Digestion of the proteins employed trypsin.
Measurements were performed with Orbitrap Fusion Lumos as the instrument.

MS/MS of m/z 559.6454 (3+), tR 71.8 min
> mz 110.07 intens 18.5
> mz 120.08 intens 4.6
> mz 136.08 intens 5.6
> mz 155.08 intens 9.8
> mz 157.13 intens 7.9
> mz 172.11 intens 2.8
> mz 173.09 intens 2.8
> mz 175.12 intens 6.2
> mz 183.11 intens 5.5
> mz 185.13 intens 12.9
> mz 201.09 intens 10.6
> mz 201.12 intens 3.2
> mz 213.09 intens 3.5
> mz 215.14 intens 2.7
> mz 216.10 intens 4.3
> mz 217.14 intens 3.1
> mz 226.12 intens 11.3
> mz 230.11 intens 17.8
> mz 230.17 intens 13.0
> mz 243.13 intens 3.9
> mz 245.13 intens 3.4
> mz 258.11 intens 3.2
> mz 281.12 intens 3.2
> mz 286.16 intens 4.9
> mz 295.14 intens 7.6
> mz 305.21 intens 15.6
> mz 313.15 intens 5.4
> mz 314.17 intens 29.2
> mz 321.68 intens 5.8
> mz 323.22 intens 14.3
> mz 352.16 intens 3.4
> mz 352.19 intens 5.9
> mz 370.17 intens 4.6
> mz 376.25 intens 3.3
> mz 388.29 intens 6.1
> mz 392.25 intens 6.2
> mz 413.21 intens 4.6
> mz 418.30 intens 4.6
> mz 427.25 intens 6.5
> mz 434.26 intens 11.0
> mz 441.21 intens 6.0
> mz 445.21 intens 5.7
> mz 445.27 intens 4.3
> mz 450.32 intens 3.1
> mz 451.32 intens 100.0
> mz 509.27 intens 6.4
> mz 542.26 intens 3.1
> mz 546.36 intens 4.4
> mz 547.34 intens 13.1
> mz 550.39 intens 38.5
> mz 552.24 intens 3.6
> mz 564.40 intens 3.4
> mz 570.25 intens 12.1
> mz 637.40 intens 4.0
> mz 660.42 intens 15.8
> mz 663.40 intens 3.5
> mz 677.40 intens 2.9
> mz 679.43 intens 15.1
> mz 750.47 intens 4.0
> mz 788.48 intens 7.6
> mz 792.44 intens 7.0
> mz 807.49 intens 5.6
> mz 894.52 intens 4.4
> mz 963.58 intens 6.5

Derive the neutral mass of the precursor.
1675.914 Da = 3 × (m/z − 1.00728).

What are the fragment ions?
451.32	y1 +K[+304.2071]
550.39	y2 +V
679.43	y3 +E
750.47	y4 +A
807.49	y5 +G
894.52	y6 +S
185.13	b2 +IA
314.17	b3 +E
427.25	b4 +L
157.13	a2
216.10	internal GAS
226.12	internal PGA
258.11	internal GAE
313.15	internal PGAS
370.17	internal PGASG
441.21	internal PGASGA
445.21	internal AELM
305.21	tag ion

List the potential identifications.
IAELMPGASGAEVK[+304.2071]
Probability: 99%
Close rivals: -

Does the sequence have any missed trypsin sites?
None.